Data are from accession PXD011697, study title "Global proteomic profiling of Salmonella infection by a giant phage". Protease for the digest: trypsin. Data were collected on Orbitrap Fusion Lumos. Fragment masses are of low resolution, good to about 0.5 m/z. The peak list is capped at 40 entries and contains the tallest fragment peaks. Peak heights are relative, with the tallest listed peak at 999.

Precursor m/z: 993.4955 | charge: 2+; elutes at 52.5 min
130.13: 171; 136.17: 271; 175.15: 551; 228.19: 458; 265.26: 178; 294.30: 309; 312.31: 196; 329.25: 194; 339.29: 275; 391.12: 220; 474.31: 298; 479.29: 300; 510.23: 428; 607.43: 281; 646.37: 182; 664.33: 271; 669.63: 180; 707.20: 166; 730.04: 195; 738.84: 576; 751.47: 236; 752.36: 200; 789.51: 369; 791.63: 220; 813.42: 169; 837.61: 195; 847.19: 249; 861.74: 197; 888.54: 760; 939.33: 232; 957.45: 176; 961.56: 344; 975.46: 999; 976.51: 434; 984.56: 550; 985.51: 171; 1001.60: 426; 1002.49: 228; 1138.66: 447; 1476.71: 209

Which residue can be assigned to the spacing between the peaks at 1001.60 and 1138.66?
Observed 137.06, residue mass 137.06, matched to histidine (H).

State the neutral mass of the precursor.
M = (m/z − 1.00728) × 2 = 1984.976 Da.

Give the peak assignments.
  294.30 y2 +FK
  479.29 y4 +GQ
  664.33 y6 +GQ
  751.47 y7 +S
  888.54 y8 +H
  1001.60 y9 +I
  1138.66 y10 +H
  1476.71 y13 +PLQ
  738.84 y13++
  789.51 y14++ +T
  510.23 b5
  847.19 b16++
  130.13 y1-NH3
  646.37 y6-H2O
  730.04 y13-H2O++
  228.19 b3-H2O
  391.12 b4-H2O
  607.43 y5 or b6
  984.56 p-H2O++
  136.17 imm. Y
  1002.49 y9 isotope

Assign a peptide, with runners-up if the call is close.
{"GSTYTPLQHIHSGQGQFK": "99%"}

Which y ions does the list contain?
y2, y4, y6, y7, y8, y9, y10, y13 and y14.

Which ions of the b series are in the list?
b5 and b16.

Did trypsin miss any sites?
Count: 0.